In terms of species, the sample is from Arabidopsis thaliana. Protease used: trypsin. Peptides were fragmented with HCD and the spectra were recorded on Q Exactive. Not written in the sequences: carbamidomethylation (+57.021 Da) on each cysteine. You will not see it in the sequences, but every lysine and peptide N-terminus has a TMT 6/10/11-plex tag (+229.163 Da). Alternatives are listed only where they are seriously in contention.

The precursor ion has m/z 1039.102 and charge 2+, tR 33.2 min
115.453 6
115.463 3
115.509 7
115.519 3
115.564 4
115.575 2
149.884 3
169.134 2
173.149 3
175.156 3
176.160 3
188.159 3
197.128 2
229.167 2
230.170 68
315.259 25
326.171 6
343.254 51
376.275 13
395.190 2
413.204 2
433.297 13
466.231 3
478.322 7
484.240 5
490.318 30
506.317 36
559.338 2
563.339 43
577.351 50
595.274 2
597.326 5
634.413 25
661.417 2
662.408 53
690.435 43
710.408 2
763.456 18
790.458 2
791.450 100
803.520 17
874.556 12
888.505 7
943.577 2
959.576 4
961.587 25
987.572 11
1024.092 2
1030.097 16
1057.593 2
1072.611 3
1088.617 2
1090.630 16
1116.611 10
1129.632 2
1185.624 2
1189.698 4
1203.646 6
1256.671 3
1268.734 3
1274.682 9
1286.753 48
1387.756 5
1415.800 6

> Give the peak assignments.
376.275  y1+ +K
433.297  y2+ +G
490.318  y3+ +G
577.351  y4+ +S
690.435  y5+ +L
803.520  y6+ +I
874.556  y7+ +A
961.587  y8+ +S
1090.630  y9+ +E
1189.698  y10+ +V
1286.753  y11+ +P
1415.800  y12+ +E
343.254  b1+ +L
506.317  b2+ +Y
563.339  b3+ +G
662.408  b4+ +V
791.450  b5+ +E
888.505  b6+ +P
987.572  b7+ +V
1116.611  b8+ +E
1203.646  b9+ +S
1274.682  b10+ +A
1387.756  b11+ +I
559.338  y4-H2O+
943.577  y8-H2O+
1072.611  y9-H2O+
1268.734  y11-H2O+
1256.671  b10-H2O+
315.259  a1+
478.322  a2+
634.413  a4+
763.456  a5+
959.576  a7+
1088.617  a8+
1030.097  parent-H2O++
169.134  int(PV-CO)
197.128  int(PV)
326.171  int(VEP)
413.204  int(PVES)
484.240  int(PVESA)
597.326  int(PVESAI)
230.170  cleaved tag

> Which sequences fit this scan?
LYGVEPVESAILSGGK
Est. probability: 0.99

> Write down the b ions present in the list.
b1, b2, b3, b4, b5, b6, b7, b8, b9, b10 and b11.

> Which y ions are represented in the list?
y1, y2, y3, y4, y5, y6, y7, y8, y9, y10, y11 and y12.

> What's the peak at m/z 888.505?
m/z 888.505: b6+, the first 6 residues (LYGVEP), charge 1+.

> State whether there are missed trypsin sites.
There are none.